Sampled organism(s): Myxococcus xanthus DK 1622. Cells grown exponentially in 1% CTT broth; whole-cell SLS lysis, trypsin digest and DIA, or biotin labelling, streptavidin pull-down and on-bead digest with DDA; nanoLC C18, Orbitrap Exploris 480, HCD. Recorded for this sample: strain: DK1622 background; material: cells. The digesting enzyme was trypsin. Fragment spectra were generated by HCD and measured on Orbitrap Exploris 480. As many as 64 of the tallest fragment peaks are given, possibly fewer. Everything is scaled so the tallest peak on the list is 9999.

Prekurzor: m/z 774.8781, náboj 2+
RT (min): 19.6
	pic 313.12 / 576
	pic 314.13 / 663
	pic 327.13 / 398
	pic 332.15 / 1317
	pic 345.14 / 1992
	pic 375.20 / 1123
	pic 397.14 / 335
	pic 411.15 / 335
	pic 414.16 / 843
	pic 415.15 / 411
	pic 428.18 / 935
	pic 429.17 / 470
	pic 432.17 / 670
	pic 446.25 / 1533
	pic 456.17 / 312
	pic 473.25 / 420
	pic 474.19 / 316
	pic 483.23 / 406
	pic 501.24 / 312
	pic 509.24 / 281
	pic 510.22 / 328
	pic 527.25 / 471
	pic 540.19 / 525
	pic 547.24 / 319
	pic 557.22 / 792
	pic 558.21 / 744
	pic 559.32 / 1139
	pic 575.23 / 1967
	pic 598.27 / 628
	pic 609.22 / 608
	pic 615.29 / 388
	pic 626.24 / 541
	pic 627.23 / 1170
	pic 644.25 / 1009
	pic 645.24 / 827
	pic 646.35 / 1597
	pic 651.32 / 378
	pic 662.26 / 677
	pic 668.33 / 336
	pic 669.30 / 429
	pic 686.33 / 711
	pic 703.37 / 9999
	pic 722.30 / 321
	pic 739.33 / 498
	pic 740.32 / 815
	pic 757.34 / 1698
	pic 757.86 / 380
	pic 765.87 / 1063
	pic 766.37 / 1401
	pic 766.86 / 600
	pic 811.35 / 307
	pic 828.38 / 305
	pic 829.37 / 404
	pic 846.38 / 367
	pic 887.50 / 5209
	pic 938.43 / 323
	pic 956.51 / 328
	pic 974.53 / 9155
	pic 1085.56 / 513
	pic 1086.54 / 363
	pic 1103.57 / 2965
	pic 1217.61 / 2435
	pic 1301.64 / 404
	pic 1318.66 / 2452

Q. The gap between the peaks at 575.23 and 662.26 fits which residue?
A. The gap is 87.03, which matches serine (S), residue mass 87.03.

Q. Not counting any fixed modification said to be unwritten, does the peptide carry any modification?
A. Nope.

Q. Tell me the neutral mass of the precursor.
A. 1547.742 Da, i.e. (m/z − 1.00728) × 2.

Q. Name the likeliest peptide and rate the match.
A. TETNESIAGSIAEAR
Conf.: firm, 99%

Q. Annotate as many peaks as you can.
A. 314.13 = b3-H2O, 327.13 = ETN-H2O internal, 332.15 = b3, 345.14 = ETN internal, 375.20 = y3, 428.18 = b4-H2O, 432.17 = TNES internal, 474.19 = ETNE internal, 547.24 = a5, 557.22 = b5-H2O, 558.21 = b5-NH3, 559.32 = y5, 575.23 = b5, 644.25 = b6-H2O, 645.24 = b6-NH3, 646.35 = y6, 651.32 = y13-NH3++, 662.26 = b6, 703.37 = y7, 757.34 = b7-H2O, 765.87 = parent-H2O++, 766.37 = parent-H2O++ isotope, 828.38 = b8-H2O, 846.38 = b8, 887.50 = y9, 956.51 = y10-H2O, 974.53 = y10, 1085.56 = y11-H2O, 1086.54 = y11-NH3, 1103.57 = y11, 1217.61 = y12, 1301.64 = y13-NH3, 1318.66 = y13

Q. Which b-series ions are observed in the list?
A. b3, b5, b6 and b8.

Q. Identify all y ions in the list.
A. y3, y5, y6, y7, y9, y10, y11, y12 and y13.

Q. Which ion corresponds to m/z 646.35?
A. m/z 646.35 is identified as y6, representing the last 6 residues (SIAEAR), charge 1+.

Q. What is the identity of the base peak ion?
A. m/z 703.37 is labelled y7, which refers to the last 7 residues (GSIAEAR), charge 1+.